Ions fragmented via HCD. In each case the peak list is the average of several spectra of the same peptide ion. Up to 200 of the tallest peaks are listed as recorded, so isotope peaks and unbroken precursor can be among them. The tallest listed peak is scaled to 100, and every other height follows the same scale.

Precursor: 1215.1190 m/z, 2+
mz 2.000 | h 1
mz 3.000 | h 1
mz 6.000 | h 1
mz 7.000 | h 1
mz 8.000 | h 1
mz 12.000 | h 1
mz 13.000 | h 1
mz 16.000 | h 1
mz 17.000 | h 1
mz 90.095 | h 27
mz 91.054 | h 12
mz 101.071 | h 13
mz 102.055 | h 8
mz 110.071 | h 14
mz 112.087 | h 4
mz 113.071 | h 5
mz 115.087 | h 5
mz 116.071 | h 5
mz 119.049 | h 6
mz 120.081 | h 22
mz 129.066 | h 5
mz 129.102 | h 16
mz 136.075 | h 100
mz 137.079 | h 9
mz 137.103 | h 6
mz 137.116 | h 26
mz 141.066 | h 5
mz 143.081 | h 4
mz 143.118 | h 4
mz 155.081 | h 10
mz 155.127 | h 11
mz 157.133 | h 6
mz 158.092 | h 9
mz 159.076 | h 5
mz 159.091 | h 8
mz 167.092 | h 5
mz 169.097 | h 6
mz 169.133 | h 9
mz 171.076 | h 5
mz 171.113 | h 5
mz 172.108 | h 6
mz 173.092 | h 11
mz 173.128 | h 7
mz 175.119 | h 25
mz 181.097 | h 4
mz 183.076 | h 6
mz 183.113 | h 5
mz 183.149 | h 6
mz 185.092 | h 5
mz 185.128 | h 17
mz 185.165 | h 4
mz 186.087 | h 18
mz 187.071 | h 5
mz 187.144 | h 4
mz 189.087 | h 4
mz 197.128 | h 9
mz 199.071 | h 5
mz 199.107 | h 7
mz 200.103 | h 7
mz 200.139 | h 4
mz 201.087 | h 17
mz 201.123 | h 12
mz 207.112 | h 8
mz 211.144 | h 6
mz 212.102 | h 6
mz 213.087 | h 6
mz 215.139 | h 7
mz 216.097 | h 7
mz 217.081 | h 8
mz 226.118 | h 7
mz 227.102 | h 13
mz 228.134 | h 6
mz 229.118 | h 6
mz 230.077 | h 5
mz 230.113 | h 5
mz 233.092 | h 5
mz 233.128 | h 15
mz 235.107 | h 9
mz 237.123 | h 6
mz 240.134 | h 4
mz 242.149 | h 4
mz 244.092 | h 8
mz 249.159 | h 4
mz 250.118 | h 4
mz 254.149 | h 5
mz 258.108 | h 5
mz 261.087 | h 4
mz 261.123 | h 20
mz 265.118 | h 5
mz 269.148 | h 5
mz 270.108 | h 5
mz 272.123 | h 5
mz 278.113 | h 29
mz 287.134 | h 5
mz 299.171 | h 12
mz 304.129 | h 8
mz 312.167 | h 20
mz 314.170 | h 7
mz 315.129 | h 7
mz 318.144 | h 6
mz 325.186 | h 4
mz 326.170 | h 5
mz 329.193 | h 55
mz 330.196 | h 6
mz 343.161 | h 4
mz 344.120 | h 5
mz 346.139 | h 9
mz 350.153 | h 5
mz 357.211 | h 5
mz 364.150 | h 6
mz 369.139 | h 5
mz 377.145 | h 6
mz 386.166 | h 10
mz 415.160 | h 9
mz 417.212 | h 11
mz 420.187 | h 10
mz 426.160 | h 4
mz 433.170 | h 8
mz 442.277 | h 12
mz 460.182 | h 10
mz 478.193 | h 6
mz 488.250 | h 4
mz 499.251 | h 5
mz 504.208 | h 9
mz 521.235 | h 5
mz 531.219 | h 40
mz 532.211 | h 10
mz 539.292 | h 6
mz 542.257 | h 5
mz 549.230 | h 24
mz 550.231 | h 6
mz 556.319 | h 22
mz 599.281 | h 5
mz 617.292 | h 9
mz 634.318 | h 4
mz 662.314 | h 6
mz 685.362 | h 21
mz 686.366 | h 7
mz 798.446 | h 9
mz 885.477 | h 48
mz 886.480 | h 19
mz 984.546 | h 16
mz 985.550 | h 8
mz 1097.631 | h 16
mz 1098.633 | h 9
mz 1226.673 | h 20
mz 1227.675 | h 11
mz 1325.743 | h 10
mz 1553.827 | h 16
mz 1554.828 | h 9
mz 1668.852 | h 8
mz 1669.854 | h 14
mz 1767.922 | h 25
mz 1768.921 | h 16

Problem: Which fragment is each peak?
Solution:
102.055 → a1
112.087 → immonium R-NH3
136.075 → immonium Y
137.079 → immonium Y isotope
155.081 → internal-PG
157.133 → internal-AI-CO
158.092 → y1-NH3
173.092 → a2
173.128 → internal-SI-CO
175.119 → y1
183.076 → b2-H2O
183.113 → internal-SI-H2O
183.149 → internal-LP-CO
185.128 → internal-AI
186.087 → internal-NA
200.139 → internal-NL-CO
201.087 → b2
201.123 → internal-SI
207.112 → internal-AY-CO
211.144 → internal-LP
216.097 → internal-EN-CO
228.134 → internal-NL
229.118 → internal-VE
230.077 → internal-DN
235.107 → internal-AY
244.092 → internal-EN
250.118 → internal-YN-CO
278.113 → internal-YN
299.171 → internal-NAI
312.167 → y3-NH3
325.186 → internal-NLP
329.193 → y3
330.196 → y3 isotope
343.161 → internal-NVE
344.120 → internal-DNN
346.139 → b3-H2O
364.150 → b3
420.187 → internal-AYNA
442.277 → y4
460.182 → b4-H2O
478.193 → b4
521.235 → a5
531.219 → b5-H2O
539.292 → y5-NH3
549.230 → b5
550.231 → b5 isotope
556.319 → y5
634.318 → a6
662.314 → b6
685.362 → y6
686.366 → y6 isotope
798.446 → y7
885.477 → y8
886.480 → y8 isotope
984.546 → y9
985.550 → y9 isotope
1097.631 → y10
1098.633 → y10 isotope
1226.673 → y11
1227.675 → y11 isotope
1325.743 → y12
1553.827 → y14
1554.828 → y14 isotope
1668.852 → y15
1669.854 → y15 isotope
1767.922 → y16
1768.921 → y16 isotope

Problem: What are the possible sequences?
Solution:
1. EAYNAIVDNNVELVSIENLPGR, probability 0.99

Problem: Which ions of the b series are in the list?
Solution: b2, b3, b4, b5 and b6.

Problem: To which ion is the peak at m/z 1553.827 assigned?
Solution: mz=1553.827; ion=y14; description=the last 14 residues (NNVELVSIENLPGR), charge 1+